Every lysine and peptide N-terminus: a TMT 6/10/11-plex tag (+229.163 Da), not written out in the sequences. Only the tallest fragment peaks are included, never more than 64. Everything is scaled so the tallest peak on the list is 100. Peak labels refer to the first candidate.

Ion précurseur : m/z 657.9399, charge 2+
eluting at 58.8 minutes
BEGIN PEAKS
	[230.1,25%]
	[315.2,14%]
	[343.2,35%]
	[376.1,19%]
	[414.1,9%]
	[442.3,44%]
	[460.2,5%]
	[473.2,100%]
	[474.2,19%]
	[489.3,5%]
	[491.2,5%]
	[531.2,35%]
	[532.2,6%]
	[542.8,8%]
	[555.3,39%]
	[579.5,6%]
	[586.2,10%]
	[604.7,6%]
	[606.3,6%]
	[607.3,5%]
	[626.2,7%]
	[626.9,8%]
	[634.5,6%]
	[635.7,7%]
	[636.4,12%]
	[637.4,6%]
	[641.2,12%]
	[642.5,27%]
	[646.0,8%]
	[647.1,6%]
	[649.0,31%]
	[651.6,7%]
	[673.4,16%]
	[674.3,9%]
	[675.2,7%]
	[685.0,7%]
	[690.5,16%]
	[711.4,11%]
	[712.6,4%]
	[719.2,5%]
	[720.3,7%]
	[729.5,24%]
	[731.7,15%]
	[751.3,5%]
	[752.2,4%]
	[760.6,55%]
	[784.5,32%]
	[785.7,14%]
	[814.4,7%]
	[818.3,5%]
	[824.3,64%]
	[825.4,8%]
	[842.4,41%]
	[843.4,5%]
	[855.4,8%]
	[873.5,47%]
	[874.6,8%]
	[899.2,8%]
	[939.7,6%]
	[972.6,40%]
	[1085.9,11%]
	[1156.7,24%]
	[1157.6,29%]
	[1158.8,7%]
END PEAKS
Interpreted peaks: 376.1 y(1) +K, 473.2 y(2) +P, 586.2 y(3) +L, 673.4 y(4) +S, 760.6 y(5) +S, 873.5 y(6) +L, 972.6 y(7) +V, 343.2 b(1) +L, 442.3 b(2) +V, 555.3 b(3) +L, 642.5 b(4) +S, 729.5 b(5) +S, 842.4 b(6) +L, 939.7 b(7) +P, 855.4 y(6)-H2O, 711.4 b(5)-H2O, 315.2 a(1), 814.4 a(6), 649.0 precursor-H2O^2, 474.2 y(2) isotope, 712.6 b(5)-H2O isotope, 843.4 b(6) isotope, 874.6 y(6) isotope
Peptide: LVLSSLPK, high
Calculated mass: 1313.8688 Da
Error: -2.7 ppm
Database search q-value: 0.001
Observed mass: 1313.865 Da

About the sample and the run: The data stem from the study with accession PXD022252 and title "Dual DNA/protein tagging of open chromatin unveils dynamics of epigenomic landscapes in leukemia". The sample was sourced from Homo sapiens. Digested with trypsin. Data were collected with CID fragmentation on LTQ Orbitrap. Expect fragment mass errors of up to 0.5 m/z.